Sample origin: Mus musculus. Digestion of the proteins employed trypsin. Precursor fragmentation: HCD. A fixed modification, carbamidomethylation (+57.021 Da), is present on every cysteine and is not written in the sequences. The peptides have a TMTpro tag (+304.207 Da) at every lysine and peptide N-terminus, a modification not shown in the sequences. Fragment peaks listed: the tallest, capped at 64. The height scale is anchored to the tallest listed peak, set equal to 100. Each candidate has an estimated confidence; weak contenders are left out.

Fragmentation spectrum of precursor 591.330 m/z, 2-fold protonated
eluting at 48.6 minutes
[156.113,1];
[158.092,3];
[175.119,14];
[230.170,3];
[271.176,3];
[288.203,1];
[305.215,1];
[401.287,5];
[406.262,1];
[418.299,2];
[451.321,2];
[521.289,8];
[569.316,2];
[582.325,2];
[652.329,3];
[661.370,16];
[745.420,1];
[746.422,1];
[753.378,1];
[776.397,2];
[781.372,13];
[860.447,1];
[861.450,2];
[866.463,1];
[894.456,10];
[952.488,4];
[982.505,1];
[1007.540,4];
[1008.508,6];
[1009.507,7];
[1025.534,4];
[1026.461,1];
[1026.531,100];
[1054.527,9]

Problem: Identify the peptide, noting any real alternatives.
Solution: TDMELLR (prob. 95%)

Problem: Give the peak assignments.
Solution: y1 +R 175.119, y2 +L 288.203, y3 +L 401.287, y5 +ME 661.370, y6 +D 776.397, b1 +T 406.262, b2 +D 521.289, b3 +M 652.329, b4 +E 781.372, b5 +L 894.456, b6 +L 1007.540, y1-NH3 158.092, y2-NH3 271.176, a4 753.378, a5 866.463, precursor-H2O(2+) 582.325, intact tag 305.215

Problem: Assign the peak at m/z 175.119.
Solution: Ion: y1. m/z: 175.119. Corresponds to the last residue (R), charge 1+.

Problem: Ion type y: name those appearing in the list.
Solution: y1, y2, y3, y5 and y6.

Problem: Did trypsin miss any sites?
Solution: No, none.

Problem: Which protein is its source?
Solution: Somatotropin (Gh1, P06880), residues 96 to 102 (shared; other genes: 2).